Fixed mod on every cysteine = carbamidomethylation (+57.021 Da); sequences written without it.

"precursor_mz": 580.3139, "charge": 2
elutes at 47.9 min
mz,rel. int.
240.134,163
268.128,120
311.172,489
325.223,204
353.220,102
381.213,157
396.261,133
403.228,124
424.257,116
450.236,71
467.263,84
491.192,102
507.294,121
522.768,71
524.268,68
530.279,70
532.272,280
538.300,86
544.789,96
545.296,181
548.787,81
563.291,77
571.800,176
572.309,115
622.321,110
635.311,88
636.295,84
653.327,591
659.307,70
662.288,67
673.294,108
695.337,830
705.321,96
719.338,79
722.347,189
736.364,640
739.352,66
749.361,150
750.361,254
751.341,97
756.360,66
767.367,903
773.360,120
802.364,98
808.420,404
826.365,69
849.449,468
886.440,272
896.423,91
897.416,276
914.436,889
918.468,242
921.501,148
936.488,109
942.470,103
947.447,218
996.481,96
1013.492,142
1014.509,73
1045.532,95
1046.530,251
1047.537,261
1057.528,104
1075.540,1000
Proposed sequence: AGIS[Dehydrated]LNDNFVK (45%); AGLS[Dehydrated]LNDNFVK (45%)
Leucine and isoleucine cannot be told apart here.
Observed mass: 1158.613 Da
Interpreted peaks, assuming the first: 507.29 y4 | 622.32 y5 | 736.36 y6 | 849.45 y7 | 918.47 y8 | 544.79 y10 2+ | 311.17 b4 | 424.26 b5 | 538.30 b6 | 653.33 b7 | 767.37 b8 | 914.44 b9 | 719.34 y6-NH3 | 635.31 b7-H2O | 636.30 b7-NH3 | 749.36 b8-H2O | 896.42 b9-H2O | 897.42 b9-NH3 | 996.48 b10-NH3 | 396.26 a5 | 886.44 a9 | 571.80 parent-NH3 2+ | 240.13 internal GIS[Dehydrated] | 353.22 internal GIS[Dehydrated]L | 491.19 internal NDNF

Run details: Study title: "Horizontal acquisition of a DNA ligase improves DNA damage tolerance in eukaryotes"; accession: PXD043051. The sample material stems from Adineta vaga. Sample details: material: whole animal soluble protein extract. Digest: trypsin. Source instrument: timsTOF Pro.